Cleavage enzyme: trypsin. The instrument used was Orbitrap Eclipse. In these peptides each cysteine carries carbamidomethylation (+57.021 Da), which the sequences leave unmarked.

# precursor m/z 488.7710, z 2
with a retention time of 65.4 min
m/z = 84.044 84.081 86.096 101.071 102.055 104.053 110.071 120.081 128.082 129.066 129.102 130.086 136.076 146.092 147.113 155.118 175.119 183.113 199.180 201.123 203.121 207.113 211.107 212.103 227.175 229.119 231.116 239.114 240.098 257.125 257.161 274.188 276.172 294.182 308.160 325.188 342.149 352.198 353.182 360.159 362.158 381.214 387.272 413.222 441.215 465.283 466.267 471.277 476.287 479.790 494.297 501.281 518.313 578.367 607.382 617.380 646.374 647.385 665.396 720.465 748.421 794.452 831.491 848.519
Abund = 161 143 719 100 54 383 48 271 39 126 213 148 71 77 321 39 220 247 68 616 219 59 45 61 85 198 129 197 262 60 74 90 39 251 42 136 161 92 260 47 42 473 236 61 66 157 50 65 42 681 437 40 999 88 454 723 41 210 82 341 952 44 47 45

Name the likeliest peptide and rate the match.
EVMVMLVR
Certainty: 0.99

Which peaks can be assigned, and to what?
84.044 = Imm-E-18, 86.096 = Imm-L/I, 102.055 = a_1, 104.053 = Imm-M, 175.119 = y_1, 201.123 = a_2, 203.121 = int(VM-28), 211.107 = b_2-18, 229.119 = b_2, 231.116 = int(VM), 257.161 = y_2-17, 274.188 = y_2, 342.149 = b_3-18, 360.159 = b_3, 362.158 = int(MVM), 387.272 = y_3, 441.215 = b_4-18, 501.281 = y_4-17, 518.313 = y_4, 617.380 = y_5, 748.421 = y_6

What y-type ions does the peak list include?
y1, y2, y3, y4, y5 and y6.

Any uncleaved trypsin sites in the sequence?
There are none.

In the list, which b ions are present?
b2 and b3.

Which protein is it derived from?
U2 small nuclear ribonucleoprotein family protein, putative (TGME49_205010, S8F8W2), residues 849 to 856.